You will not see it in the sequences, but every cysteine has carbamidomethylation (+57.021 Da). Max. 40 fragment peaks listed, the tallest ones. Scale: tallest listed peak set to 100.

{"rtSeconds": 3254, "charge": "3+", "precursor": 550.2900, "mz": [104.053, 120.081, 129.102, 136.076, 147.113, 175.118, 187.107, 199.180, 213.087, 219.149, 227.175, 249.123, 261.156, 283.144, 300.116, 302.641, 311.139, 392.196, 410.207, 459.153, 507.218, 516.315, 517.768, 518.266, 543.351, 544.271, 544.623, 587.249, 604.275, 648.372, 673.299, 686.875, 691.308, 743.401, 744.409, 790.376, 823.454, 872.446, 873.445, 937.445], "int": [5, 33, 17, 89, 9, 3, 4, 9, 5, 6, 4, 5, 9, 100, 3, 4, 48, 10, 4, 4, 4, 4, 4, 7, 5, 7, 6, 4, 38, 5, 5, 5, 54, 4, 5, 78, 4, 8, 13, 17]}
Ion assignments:
* 120.081 = imm F
* 175.118 = y1
* 249.123 = a2
* 516.315 = y4
* 544.623 = parent-NH3(3+)
* 686.875 = y11(2+)
Top candidate: EFLDKDEQKDLLR (0.90)
Modified residues: none | Molecular formula: C72H117N19O25 | Calculated mass: 1647.8468 Da | Error: +0.8 ppm | Matched intensity: 9% | Bonds covered: 3 of 12 | Observed mass: 1647.848 Da | Stretches of unproven order: E1-F2, L3-K9, D10-L12
Likely also present: YFVSPDMNK (2+), giving y1 147.113, y2 261.156, b2 311.139, y3 392.196, b3 410.207, y5 604.275, y6 691.308, y7 790.376, y8 937.445

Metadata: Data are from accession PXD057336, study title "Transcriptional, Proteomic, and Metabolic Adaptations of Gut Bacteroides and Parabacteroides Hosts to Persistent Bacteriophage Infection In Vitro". Peptides were generated by digestion with trypsin. Tandem mass spectra were obtained on Orbitrap Exploris 480 by means of HCD fragmentation.